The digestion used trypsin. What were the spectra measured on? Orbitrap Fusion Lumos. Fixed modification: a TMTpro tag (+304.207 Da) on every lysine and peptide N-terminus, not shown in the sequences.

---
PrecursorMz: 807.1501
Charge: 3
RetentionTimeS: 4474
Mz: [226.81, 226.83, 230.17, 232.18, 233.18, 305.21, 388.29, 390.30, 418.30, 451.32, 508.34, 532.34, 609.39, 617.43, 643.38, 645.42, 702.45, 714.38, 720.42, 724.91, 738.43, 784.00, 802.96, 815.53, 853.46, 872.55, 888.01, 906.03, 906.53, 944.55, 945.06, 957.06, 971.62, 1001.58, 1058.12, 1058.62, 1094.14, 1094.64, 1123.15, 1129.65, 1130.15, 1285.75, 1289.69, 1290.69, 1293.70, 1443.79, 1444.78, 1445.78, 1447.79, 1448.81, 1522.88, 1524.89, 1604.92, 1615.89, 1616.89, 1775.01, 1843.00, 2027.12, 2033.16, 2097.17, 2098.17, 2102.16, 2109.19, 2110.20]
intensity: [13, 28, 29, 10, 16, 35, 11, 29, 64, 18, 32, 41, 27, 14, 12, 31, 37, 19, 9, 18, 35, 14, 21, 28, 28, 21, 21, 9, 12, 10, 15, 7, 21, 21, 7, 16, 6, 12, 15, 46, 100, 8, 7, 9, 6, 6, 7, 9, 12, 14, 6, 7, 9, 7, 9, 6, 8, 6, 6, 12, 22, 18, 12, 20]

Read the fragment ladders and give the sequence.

The precursor is at m/z 807.1501, its charge is 3+, and its neutral mass is 2418.428 Da.

y ladder (C-terminus first), start = water + proton (19.018):
y1 451.32: +432.30 = K(+304.21)
y2 508.34: +57.02 = G
y3 609.39: +101.05 = T
y4 738.43: +129.04 = E
y5 853.46: +115.03 = D
y6 1285.75: +432.29 = K(+304.21)
y7 1448.81: +163.06 = Y
y ion 1775.01: +326.20 = a stretch that the mass alone does not identify
Whole peptide (MH+) minus the last y ion: 644.43 = a stretch that the mass alone does not identify

We read the b series from the N-terminus, starting from a proton (1.007):
b1 418.30: +417.29 = L/I with the terminal +304.21
b2 532.34: +114.04 = N
b3 645.42: +113.08 = L/I
b4 702.45: +57.03 = G
b5 815.53: +113.08 = L/I
b6 872.55: +57.02 = G
b7 971.62: +99.07 = V

For the matched peptide, INLGIGVYKDETGK, the calculated mass is 2418.430 Da. Caveat: nothing in these steps tells L from I.

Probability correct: 0.99
Identified fragments: cleaved tag 305.21; a1 390.30; b1 418.30; y1 451.32; y2 508.34; b2 532.34; y3 609.39; a3 617.43; y6++ 643.38; b3 645.42; b4 702.45; y4-H2O 720.42; y7++ 724.91; y4 738.43; b9++ 784.00; y9++ 802.96; b5 815.53; y5 853.46; b6 872.55; y11++ 888.01; b11++ 906.03; b11++ M+1 906.53; y12++ 944.55; y12++ M+1 945.06; b7 971.62; y13++ 1001.58; y6 1285.75; y7 1448.81; y9 1604.92; y11 1775.01